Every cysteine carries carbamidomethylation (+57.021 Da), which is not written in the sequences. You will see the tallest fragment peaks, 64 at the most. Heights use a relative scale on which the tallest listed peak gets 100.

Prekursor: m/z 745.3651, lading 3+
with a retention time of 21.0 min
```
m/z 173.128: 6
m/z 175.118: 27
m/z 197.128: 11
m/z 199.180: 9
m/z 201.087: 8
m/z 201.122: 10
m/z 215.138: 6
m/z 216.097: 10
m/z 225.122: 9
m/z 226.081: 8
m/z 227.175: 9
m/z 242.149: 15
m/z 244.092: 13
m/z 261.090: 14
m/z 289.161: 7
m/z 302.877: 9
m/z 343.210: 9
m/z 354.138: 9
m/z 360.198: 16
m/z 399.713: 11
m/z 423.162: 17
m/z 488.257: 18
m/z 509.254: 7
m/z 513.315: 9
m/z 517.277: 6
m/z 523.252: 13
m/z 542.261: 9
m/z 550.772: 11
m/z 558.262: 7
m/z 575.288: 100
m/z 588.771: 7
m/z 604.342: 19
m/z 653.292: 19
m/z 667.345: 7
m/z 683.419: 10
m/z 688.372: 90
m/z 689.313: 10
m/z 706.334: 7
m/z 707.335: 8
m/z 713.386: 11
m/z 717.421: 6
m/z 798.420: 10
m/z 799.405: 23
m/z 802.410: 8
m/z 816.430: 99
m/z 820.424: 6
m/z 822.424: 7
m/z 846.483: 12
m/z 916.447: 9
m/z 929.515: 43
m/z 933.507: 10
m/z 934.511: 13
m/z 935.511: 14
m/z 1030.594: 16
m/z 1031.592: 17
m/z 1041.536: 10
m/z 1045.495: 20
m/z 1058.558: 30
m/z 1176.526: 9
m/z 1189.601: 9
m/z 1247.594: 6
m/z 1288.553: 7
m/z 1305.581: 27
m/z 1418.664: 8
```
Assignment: KKMEGDLNEMEIQLSQANR
Assignment confidence: 0.99
PTMs: none; Intensity explained: 68%; Bond coverage: 13 of 18; Precursor neutral mass: 2233.073 Da
Labelled peaks: 175.118 y1; 216.097 internal SQ; 226.081 internal NE-H2O; 242.149 internal IQ; 244.092 internal NE; 261.090 internal ME; 289.161 y2; 360.198 y3; 399.713 y7-H2O^2; 488.257 y4; 517.277 b4; 523.252 b9^2; 558.262 y5-NH3; 575.288 y5; 588.771 b10^2; 653.292 b11^2; 688.372 y6; 798.420 y7-H2O; 799.405 y7-NH3; 802.410 b7; 816.430 y7; 916.447 b8; 929.515 y8; 1041.536 y9-NH3; 1045.495 b9; 1058.558 y9; 1176.526 b10; 1189.601 y10; 1288.553 b11-NH3; 1305.581 b11; 1418.664 b12
Likely co-fragmented peptide: VTAENEYGIGLPAR, charge 2, m/z 745.39; its peaks: 201.122 b2; 343.210 y3; 513.315 y5; 683.419 y7; 846.483 y8

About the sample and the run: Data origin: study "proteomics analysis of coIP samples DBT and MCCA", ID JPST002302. Sample: Mus musculus. Sample details: genotype: wild type; treatment: anti-MCCA antibody pull-down. Digestion: trypsin. Acquisition: HCD on Q Exactive.